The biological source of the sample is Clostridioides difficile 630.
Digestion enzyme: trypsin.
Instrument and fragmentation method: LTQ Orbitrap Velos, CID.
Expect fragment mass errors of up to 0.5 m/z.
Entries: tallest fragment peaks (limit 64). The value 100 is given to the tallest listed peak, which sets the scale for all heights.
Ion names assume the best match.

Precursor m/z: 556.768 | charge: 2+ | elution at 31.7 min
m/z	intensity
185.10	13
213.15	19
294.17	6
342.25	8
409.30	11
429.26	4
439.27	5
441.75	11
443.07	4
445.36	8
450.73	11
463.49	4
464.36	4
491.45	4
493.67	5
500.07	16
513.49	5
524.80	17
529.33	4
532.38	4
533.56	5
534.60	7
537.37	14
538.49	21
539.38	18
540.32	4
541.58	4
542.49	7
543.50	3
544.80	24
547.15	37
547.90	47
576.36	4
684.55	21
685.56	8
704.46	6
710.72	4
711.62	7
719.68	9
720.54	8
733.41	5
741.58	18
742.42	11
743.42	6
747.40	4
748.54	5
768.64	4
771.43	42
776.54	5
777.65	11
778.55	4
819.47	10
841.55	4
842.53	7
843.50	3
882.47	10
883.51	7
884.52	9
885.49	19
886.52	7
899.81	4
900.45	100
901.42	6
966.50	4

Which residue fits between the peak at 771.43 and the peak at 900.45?
For a gap of 129.02, the match is glutamate (E), with residue mass 129.04.

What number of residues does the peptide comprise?
9 residues in total.

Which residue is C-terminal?
Lysine, symbol K.

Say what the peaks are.
| m/z | ion |
|---|---|
| 294.17 | y2 |
| 409.30 | y3 |
| 537.37 | y4 |
| 771.43 | y6 |
| 900.45 | y7 |
| 450.73 | y7++ |
| 213.15 | b2 |
| 342.25 | b3 |
| 429.26 | b4 |
| 576.36 | b5 |
| 704.46 | b6 |
| 819.47 | b7 |
| 966.50 | b8 |
| 882.47 | y7-H2O |
| 441.75 | y7-H2O++ |
| 185.10 | a2 |
| 547.90 | prec-H2O++ |
| 901.42 | y7 isotope |

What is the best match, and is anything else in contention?
LVESFQDM(+15.99)K
Assignment confidence: 99%
Other possibilities: nothing close